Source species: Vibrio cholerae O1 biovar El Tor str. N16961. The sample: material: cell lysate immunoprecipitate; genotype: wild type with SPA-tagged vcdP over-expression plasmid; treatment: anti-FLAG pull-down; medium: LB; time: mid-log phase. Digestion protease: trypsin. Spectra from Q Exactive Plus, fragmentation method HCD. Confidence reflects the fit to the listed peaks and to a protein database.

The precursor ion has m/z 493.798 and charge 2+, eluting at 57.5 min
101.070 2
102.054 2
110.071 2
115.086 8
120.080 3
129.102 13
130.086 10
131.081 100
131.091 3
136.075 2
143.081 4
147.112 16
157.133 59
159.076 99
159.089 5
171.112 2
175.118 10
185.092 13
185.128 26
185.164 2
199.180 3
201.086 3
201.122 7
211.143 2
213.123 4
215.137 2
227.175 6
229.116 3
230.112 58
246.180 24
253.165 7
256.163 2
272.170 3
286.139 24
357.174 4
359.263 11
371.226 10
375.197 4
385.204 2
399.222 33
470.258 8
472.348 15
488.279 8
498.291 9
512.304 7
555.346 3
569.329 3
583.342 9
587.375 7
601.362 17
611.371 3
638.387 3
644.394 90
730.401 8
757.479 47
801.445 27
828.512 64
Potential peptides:
- SAALGDLIVK, 99%
Modified residues: none
Share of listed intensity explained: 80%
Cleavages seen: 8 of 9
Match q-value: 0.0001
Source protein: Chaperone protein DnaJ (dnaJ, O34242)
Organism: Vibrio cholerae
Neutral mass: 985.581 Da
Stretches of unproven order: S1-A2
Fragment assignments:
101.070 2 ?
102.054 2 ?
110.071 2 ?
115.086 8 internal AA-CO
120.080 3 ?
129.102 13 y1-H2O
130.086 10 y1-NH3
131.081 100 a2
131.091 3 ?
136.075 2 ?
143.081 4 internal AA
147.112 16 y1
157.133 59 internal AL-CO
159.076 99 b2
159.089 5 ?
171.112 2 internal LG
175.118 10 ?
185.092 13 ?
185.128 26 internal AL
185.164 2 ?
199.180 3 internal LI-CO
201.086 3 ?
201.122 7 internal DL-CO
211.143 2 ?
213.123 4 ?
215.137 2 ?
227.175 6 internal LI
229.116 3 internal DL
230.112 58 b3
246.180 24 y2
253.165 7 ?
256.163 2 internal AAL
272.170 3 ?
286.139 24 internal LGD
357.174 4 internal ALGD
359.263 11 y3
371.226 10 ?
375.197 4 ?
385.204 2 ?
399.222 33 internal LGDL
470.258 8 ?
472.348 15 y4
488.279 8 ?
498.291 9 ?
512.304 7 ?
555.346 3 ?
569.329 3 ?
583.342 9 ?
587.375 7 y5
601.362 17 ?
611.371 3 ?
638.387 3 ?
644.394 90 y6
730.401 8 ?
757.479 47 y7
801.445 27 ?
828.512 64 y8